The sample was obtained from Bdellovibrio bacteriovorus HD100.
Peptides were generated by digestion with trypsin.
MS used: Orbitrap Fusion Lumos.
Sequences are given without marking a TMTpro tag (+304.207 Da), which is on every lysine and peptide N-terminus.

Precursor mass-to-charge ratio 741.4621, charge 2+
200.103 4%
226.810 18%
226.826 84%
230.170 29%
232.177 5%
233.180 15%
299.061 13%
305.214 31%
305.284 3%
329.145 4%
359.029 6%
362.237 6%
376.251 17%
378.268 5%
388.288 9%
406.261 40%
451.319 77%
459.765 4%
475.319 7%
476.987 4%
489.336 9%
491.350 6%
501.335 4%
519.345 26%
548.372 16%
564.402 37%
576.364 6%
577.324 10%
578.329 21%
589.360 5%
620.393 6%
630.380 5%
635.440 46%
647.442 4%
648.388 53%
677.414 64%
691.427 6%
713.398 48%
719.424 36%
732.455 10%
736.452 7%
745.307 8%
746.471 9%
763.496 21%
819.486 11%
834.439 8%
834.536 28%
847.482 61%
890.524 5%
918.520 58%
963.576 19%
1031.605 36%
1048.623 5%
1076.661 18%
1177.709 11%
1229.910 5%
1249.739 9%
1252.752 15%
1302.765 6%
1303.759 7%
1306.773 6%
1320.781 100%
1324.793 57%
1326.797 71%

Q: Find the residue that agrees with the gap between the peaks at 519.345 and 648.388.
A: The interval measures 129.043 and matches glutamate (E), residue mass 129.043.

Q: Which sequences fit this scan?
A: TLEAQALK (prob. 0.99)

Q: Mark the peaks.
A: 451.32 (y1) | 564.40 (y2) | 635.44 (y3) | 763.50 (y4) | 834.54 (y5) | 963.58 (y6) | 1076.66 (y7) | 406.26 (b1) | 519.35 (b2) | 648.39 (b3) | 719.42 (b4) | 847.48 (b5) | 918.52 (b6) | 1031.61 (b7) | 746.47 (y4-NH3) | 501.34 (b2-H2O) | 630.38 (b3-H2O) | 378.27 (a1) | 491.35 (a2) | 620.39 (a3) | 691.43 (a4) | 819.49 (a5) | 890.52 (a6) | 732.46 (precursor-H2O 2+) | 200.10 (int. AQ) | 329.15 (int. EAQ) | 305.21 (whole tag)

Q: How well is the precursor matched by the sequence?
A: The computed m/z is 741.4628; the error is therefore -0.9 ppm.